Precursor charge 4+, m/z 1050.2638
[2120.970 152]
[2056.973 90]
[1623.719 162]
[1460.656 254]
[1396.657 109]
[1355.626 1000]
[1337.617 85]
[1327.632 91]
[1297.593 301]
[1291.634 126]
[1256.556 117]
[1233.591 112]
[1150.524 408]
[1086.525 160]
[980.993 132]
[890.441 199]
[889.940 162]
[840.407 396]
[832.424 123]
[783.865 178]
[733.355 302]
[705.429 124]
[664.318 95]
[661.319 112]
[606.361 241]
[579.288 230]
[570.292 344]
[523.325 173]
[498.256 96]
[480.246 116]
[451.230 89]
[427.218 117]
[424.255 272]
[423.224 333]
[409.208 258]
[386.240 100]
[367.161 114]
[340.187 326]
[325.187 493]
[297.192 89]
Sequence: AM[Oxidation]EGTVLAHTDGGVPNLVVTVPELSAYYFGNM[Oxidation]VYFFEK
Confidence in the match: good
Molecular formula: C193H285N43O58S2; Precursor mass error: +3.5 ppm; Bonds covered: 14 of 37; Source protein: Glucose-6-phosphate isomerase (pgi, A3DBX9); Protein's organism: Acetivibrio thermocellus; Measured neutral mass: 4197.026 Da
Annotated peaks: internal PNL 325.187, internal PEL 340.187, y3+ 423.224, internal VPNL 424.255, internal TVPE 427.218, internal PELSA 498.256, internal PNLVV 523.325, y4+ 570.292, internal PELSAY 661.319, y5+ 733.355, b16++ 783.865, y6+ 832.424, b17++ 840.407, b18++ 889.940, b18++ iso1 890.441, b20-H2O++ 980.993, y9-CH4SO+ 1086.525, y9+ 1150.524, y10-CH4SO+ 1233.591, b13+ 1256.556, b14-CH4SO+ 1291.634, y10+ 1297.593, a14+ 1327.632, b14-H2O+ 1337.617, b14+ 1355.626, y11-CH4SO+ 1396.657, y11+ 1460.656, y12+ 1623.719, y17-CH4SO+ 2056.973, y17+ 2120.970

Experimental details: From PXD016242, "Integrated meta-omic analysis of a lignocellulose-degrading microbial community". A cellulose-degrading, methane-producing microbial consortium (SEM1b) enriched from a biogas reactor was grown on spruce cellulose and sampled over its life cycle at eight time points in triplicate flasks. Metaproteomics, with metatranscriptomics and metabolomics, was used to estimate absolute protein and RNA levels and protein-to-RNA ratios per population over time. Conditions of this sample: organism: SEM1b microbial consortium (Ruminiclostridium thermocellum, Coprothermobacter proteolyticus, Methanothermobacter thermautotrophicus and others); material: cells from culture; medium: spruce cellulose medium; time: 23 h. Peptides were produced with trypsin as the protease. Fragment spectra were generated by HCD and measured on Q Exactive.